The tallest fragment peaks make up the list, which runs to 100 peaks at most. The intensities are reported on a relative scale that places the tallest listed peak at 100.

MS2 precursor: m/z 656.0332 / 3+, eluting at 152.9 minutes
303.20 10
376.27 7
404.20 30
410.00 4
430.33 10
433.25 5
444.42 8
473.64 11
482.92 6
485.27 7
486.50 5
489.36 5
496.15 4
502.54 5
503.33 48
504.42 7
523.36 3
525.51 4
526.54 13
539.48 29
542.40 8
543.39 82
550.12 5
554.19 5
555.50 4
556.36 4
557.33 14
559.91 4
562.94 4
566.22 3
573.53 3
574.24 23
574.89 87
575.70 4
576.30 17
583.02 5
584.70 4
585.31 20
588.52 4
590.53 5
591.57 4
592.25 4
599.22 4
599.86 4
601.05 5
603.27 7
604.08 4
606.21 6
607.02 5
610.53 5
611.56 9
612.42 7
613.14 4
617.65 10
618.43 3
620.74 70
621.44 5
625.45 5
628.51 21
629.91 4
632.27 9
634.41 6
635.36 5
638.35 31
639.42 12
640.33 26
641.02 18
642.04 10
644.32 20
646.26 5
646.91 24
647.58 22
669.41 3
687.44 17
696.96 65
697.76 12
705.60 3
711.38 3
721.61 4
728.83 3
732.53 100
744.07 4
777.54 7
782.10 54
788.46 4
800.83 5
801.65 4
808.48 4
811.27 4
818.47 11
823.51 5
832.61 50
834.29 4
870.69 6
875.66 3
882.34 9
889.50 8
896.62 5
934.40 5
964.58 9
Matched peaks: 303.20 is y2 +QR, 404.20 is y3 +T, 503.33 is y4 +V, 574.24 is y5 +A, 687.44 is y6 +I, 818.47 is y7 +M, 889.50 is y8 +A, 964.58 is b6, 539.48 is b7²⁺ +L, 574.89 is b8²⁺ +A, 640.33 is b9²⁺ +M, 696.96 is b10²⁺ +I, 732.53 is b11²⁺ +A, 782.10 is b12²⁺ +V, 832.61 is b13²⁺ +T, 557.33 is y5-NH3, 504.42 is y4 13C
Match: [TMT6plex]-EELYTVLAMIAVTQR
Assignment confidence: 90%
Modified residues: a TMT 6/10/11-plex tag on the N-terminus
Calculated mass: 1965.0808 Da
Error: -1.5 ppm
Intensity explained: 45%
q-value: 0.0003
Measured neutral mass: 1965.078 Da

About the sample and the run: Source organism: Homo sapiens. Digestion was done with trypsin. Instrument and fragmentation method: Orbitrap Fusion Lumos, CID. Fragment tolerance: 0.5 m/z.